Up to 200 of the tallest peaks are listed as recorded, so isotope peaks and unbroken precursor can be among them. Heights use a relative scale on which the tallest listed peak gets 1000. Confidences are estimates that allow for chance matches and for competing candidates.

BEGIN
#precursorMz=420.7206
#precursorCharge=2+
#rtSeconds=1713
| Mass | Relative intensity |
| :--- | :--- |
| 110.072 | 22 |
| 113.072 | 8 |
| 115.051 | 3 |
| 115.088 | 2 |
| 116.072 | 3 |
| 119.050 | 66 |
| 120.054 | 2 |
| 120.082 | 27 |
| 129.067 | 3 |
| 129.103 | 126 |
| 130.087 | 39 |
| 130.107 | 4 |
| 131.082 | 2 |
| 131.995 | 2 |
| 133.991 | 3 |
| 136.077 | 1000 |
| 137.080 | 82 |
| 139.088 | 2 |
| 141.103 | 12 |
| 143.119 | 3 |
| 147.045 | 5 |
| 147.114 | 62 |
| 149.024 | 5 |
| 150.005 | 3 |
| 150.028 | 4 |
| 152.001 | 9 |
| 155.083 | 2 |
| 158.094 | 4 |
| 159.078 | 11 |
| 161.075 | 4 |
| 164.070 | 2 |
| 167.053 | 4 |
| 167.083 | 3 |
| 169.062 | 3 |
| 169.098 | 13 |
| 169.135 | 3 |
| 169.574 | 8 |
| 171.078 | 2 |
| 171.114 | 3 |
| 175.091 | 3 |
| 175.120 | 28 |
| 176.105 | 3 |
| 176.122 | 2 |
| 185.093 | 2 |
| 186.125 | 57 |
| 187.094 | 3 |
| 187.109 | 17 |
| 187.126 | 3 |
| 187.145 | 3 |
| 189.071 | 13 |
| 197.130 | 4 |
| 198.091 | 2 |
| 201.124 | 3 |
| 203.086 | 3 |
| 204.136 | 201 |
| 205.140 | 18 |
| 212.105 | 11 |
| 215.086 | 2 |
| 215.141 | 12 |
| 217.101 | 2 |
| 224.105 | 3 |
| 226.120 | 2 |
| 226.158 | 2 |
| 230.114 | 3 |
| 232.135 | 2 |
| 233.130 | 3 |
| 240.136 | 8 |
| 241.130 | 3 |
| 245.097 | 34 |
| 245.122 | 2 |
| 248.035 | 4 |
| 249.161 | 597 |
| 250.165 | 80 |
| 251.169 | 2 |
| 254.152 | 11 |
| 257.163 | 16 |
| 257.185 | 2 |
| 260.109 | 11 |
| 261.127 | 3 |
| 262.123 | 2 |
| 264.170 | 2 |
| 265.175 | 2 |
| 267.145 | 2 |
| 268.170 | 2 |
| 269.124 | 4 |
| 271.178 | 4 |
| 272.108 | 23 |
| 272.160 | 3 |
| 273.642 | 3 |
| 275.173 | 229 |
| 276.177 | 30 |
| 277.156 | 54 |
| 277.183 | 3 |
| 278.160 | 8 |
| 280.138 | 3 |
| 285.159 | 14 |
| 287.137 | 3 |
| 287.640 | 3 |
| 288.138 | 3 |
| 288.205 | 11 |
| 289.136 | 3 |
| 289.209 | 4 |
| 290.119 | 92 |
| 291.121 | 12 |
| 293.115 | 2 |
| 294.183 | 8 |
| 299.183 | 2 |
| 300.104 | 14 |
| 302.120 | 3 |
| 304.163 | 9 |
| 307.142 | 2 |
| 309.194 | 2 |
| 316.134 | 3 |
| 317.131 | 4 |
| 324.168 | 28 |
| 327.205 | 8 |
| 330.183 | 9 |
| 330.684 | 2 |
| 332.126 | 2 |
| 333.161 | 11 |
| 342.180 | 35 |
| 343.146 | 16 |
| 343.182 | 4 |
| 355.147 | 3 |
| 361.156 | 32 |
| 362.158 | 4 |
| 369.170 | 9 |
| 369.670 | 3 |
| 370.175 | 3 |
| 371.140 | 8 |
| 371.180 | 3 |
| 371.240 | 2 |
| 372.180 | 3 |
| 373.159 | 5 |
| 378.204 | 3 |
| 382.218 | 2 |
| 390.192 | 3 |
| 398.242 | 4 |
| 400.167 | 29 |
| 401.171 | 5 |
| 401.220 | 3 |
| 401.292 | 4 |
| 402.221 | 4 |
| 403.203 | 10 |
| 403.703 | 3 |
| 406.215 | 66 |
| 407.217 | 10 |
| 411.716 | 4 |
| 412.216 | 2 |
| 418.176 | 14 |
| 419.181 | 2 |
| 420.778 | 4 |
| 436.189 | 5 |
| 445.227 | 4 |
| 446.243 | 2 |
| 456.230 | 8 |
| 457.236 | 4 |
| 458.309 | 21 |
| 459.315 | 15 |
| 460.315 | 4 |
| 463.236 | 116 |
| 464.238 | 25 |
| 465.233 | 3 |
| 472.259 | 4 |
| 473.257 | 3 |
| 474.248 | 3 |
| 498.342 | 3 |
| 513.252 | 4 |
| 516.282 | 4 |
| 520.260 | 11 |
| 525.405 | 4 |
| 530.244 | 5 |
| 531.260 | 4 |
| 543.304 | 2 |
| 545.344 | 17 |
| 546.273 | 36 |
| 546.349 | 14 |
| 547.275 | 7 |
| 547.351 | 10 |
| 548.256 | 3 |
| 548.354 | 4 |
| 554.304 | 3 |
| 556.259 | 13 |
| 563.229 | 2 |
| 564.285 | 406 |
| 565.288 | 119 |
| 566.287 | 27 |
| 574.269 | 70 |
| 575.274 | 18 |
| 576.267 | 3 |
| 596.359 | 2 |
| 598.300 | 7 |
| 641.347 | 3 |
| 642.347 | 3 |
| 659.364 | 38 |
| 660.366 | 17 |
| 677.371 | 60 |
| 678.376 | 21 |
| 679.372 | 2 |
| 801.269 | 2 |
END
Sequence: YLTGMAGK
Match confidence: confident, 99%
Other possibilities: none found
Bonds covered: 7 of 7; Protein match: Arylsulfatase A (ARSA, P15289); Position in protein: 116-123; Protein's organism: Homo sapiens; Measured neutral mass: 839.427 Da; Order not shown by the fragments: none
What each peak is: 136.077 (imm(Y)), 249.161 (a2), 564.285 (y6), 275.173 (y3), 204.136 (y2), 129.103 (y1-H2O), 565.288 (y6 isotope), 463.236 (y5), 290.119 (TGM internal), 137.080 (imm(Y) isotope), 250.165 (a2 isotope), 406.215 (y4), 147.114 (y1), 677.371 (y7), 186.125 (y2-H2O), 277.156 (b2), 130.087 (y1-NH3), 659.364 (y7-H2O), 546.273 (y6-H2O), 361.156 (TGMA internal), 276.177 (y3 isotope), 566.287 (y6 2nd isotope), 464.238 (y5 isotope), 272.108 (TGM-H2O internal), 678.376 (y7 isotope), 205.140 (y2 isotope), 660.366 (y7-H2O isotope), 187.109 (y2-NH3), 257.163 (y3-H2O), 189.071 (GM internal), 291.121 (TGM internal isotope), 215.141 (LT internal), 260.109 (GMA internal), 254.152 (LTG-H2O internal), 159.078 (TG internal), 403.203 (LTGM internal), 407.217 (y4 isotope), 330.183 (y7-H2O++), 278.160 (b2 isotope), 547.275 (y6-H2O isotope), 197.130 (LT-H2O internal), 130.107 (y1-H2O isotope), 362.158 (TGMA internal isotope), 411.716 (precursor-H2O++), 161.075 (GM-CO internal), 317.131 (GMAG internal), 129.067 (AG internal), 187.145 (LT-CO internal), 187.126 (y2-H2O isotope), 277.183 (y3 2nd isotope), 203.086 (MA internal), 175.091 (MA-CO internal), 273.642 (y6-H2O++), 272.160 (LTG internal), 378.204 (b3), 548.256 (b5-H2O), 251.169 (a2 2nd isotope), 131.082 (TG-CO internal), 330.684 (y7-H2O++ isotope), 412.216 (precursor-H2O++ isotope)

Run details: Sample: Homo sapiens. Fragmentation = HCD.